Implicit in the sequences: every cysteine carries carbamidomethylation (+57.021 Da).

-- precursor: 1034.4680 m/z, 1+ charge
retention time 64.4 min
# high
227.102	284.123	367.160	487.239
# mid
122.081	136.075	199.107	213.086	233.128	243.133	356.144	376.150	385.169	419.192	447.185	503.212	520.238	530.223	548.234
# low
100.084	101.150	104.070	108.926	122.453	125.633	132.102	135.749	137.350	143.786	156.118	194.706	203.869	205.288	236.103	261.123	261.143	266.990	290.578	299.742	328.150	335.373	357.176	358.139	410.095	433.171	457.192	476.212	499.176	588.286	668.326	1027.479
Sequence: YPDATPEEL
Chance of being right: 0.99
Other candidates: none in contention
Formula: C46H67N9O18
Matched intensity: 56%
Bonds covered: 6 of 8
From protein: E3 ubiquitin-protein ligase synoviolin (SYVN1, Q86TM6)
Taxon: Homo sapiens
Neutral mass: 1033.461 Da
Order not fixed by the main ion series: Y1-P2, P6-E7
Marked peaks:
- 487.239: y4
- 284.123: int. PDA
- 385.169: int. PDAT
- 447.185: b4
- 356.144: int. PEE
- 376.150: b3
- 548.234: b5
- 520.238: a5
- 530.223: b5-H2O
- 243.133: y2-H2O
- 419.192: a4
- 233.128: a2
- 136.075: Imm-Y
- 261.123: b2
- 588.286: y5
- 457.192: int. TPEE
- 328.150: int. TPE
- 261.143: y2
- 132.102: y1

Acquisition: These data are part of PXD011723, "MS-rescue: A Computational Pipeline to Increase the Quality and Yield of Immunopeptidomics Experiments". Organism of origin: Homo sapiens. No protease was added before measurement. Data were collected on Orbitrap Fusion Lumos.